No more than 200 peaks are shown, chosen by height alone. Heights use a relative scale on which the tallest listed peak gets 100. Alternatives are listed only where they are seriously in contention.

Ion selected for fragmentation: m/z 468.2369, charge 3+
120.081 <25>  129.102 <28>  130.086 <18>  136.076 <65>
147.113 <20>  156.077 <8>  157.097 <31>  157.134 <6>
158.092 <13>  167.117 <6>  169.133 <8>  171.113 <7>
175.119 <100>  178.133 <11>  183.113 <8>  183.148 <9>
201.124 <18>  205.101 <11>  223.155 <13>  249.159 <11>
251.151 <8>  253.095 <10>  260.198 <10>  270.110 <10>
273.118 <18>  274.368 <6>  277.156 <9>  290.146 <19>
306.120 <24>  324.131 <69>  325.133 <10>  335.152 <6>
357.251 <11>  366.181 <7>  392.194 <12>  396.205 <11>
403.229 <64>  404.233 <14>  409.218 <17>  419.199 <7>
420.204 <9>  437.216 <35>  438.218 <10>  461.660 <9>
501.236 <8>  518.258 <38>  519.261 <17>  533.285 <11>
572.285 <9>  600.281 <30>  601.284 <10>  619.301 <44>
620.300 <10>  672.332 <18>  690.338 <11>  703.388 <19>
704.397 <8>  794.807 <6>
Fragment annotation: y1 = 175.119, y2 = 290.146, y3 = 403.229, y4 = 518.258, y5 = 619.301, y6 = 690.338, b3 = 324.131, b4 = 437.216, b5 = 600.281, y1-NH3 = 158.092, y2-NH3 = 273.118, y4-NH3 = 501.236, y6-H2O = 672.332, b3-H2O = 306.120, b4-H2O = 419.199, a4 = 409.218, a5 = 572.285, int(HI-CO) = 223.155, int(IY-CO) = 249.159, int(HI) = 251.151, int(DH) = 253.095, int(IY) = 277.156, int(DHI) = 366.181, immonium Y = 136.076, b3 13C = 325.133, y3 13C = 404.233, b4 13C = 438.218, y4 13C = 519.261, b5 13C = 601.284, y5 13C = 620.300
Proposed peptide: ADHIYLATDLDR 0.99
Mods: none | Theoretical neutral mass: 1401.6888 Da | Error: +0.0 ppm | Share of listed intensity explained: 68% | Bond coverage: 9 of 11 | From protein: DNA topoisomerase 1 (topA, B4EW25) | Position in protein: 103-114

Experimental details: Organisms in this study: Candida albicans and Proteus mirabilis HI4320. The peptides come from proteins digested with trypsin. The instrument was Q Exactive HF.